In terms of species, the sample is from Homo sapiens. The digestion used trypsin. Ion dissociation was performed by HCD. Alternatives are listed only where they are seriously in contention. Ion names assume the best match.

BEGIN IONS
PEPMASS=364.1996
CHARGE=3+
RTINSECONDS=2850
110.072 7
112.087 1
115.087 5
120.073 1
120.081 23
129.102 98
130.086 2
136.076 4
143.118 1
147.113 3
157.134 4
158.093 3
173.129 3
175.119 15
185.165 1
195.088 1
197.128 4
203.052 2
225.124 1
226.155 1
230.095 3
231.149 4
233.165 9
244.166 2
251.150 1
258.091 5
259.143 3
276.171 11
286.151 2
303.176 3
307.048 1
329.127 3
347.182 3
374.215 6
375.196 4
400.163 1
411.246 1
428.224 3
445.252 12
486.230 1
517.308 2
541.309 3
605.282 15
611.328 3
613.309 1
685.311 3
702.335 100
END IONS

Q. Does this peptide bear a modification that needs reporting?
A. Yes. Modification(s): carbamidomethylation on C5.

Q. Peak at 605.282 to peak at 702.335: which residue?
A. That is a gap of 97.053, so it matches proline (P) (residue mass 97.053).

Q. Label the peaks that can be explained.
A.
R-NH3 immonium 112.087
F immonium 120.081
y1-NH3+ 158.093
y1+ 175.119
internal KP 226.155
internal PC(+57.02)-CO 230.095
a2+ 233.165
internal PC(+57.02) 258.091
internal FK 276.171
y2-NH3+ 286.151
y2+ 303.176
internal PC(+57.02)A 329.127
y3+ 374.215
internal PC(+57.02)AA 400.163
y4-NH3+ 428.224
y4+ 445.252
y5+ 605.282
y6-NH3+ 685.311
y6+ 702.335

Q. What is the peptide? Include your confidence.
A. LFKPC(+57.02)AAQR
Conf.: 0.99